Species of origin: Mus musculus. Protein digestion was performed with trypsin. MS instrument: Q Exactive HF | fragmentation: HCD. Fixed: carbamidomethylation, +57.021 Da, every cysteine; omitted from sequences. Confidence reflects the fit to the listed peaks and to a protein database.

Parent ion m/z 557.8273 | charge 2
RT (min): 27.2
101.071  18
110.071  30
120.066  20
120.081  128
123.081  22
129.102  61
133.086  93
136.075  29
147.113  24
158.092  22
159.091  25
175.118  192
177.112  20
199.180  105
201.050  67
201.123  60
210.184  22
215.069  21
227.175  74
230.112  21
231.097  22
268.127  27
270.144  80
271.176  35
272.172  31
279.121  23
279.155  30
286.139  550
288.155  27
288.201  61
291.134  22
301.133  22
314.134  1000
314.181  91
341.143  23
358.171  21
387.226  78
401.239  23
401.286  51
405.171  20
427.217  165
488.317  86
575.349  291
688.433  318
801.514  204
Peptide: [+27.9949]-GDILLSSLIR (prob. 0.90)
Modifications: formylation on the N-terminus; Mass error: +0.6 ppm; Bonds covered: 8 of 9; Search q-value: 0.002; Protein's organism: Mus musculus; Order not shown by the fragments: G1-D2
Fragment matches: y1-NH3 at 158.092, y1 at 175.118, IL-CO internal at 199.180, b2 at 201.050, LS internal at 201.123, IL internal at 227.175, LSS-H2O internal at 270.144, y2-NH3 at 271.176, a3 at 286.139, LSS internal at 288.155, y2 at 288.201, b3 at 314.134, LLSS internal at 401.239, y3 at 401.286, b4 at 427.217, y4 at 488.317, y5 at 575.349, y6 at 688.433, y7 at 801.514